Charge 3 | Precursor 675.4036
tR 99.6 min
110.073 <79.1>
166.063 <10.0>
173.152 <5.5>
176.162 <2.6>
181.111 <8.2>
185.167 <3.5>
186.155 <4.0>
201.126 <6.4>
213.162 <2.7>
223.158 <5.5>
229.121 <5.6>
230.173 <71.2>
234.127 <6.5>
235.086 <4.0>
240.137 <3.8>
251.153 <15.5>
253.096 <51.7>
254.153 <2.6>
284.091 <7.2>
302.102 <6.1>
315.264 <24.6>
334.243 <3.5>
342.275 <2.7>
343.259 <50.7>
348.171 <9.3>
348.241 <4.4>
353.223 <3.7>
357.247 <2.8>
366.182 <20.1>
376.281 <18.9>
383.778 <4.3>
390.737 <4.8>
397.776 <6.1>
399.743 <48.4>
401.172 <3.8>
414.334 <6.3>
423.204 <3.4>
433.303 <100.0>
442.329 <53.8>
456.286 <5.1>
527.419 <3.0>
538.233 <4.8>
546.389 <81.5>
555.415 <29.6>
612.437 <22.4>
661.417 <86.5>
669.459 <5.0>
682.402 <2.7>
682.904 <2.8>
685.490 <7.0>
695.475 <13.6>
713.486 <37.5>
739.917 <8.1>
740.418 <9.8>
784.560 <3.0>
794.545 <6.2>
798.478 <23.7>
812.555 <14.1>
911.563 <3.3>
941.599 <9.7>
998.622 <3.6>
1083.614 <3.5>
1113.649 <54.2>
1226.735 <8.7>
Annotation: 376.281: y1 +K[TMT6plex]; 433.303: y2 +G; 546.389: y3 +I; 661.417: y4 +D; 798.478: y5 +H; 399.743: y5²⁺; 911.563: y6 +I; 456.286: y6²⁺; 1083.614: y8 +GD; 343.259: b1 +[TMT6plex]-I; 442.329: b2 +V; 555.415: b3 +L; 612.437: b4 +G; 713.486: b5 +T; 812.555: b6 +V; 941.599: b7 +E; 998.622: b8 +G; 1113.649: b9 +D; 1226.735: b10 +I; 682.402: b11²⁺ +H; 739.917: b12²⁺ +D; 390.737: y5-H2O²⁺; 695.475: b5-H2O; 794.545: b6-H2O; 315.264: a1; 414.334: a2; 527.419: a3; 685.490: a5; 784.560: a6; 185.167: int. VL-CO; 201.126: int. TV; 213.162: int. VL; 223.158: int. IH-CO; 229.121: int. VE; 251.153: int. IH; 253.096: int. HD; 284.091: int. EGD-H2O; 302.102: int. EGD; 366.182: int. DIH; 401.172: int. VEGD; 423.204: int. GDIH; 110.073: imm(H); 230.173: cleaved tag; 682.904: b11²⁺+i; 740.418: b12²⁺+i
Proposed peptides:
1) [TMT6plex]-IVLGTVEGDIHDIGK[TMT6plex] (80%)
2) [TMT6plex]-IVLGTVEGDLHDIGK[TMT6plex] (15%)
Mass alone cannot separate the I and L versions.
Precursor neutral mass: 2023.189 Da

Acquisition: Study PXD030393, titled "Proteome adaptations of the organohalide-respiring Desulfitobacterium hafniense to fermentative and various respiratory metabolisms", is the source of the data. The specimen is from Desulfitobacterium hafniense DCB-2. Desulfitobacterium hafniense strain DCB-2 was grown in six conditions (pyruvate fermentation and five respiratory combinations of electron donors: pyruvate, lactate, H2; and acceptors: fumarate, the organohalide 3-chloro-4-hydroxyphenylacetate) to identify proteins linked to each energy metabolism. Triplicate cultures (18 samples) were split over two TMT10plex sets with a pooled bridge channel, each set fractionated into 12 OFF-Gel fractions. Recorded for this sample: strain: DCB-2; material: cells; extract: OFF-Gel peptide fraction; fraction: 02. enzyme=trypsin. The mass spectrometer used was Orbitrap Fusion Lumos, with HCD as the fragmentation method.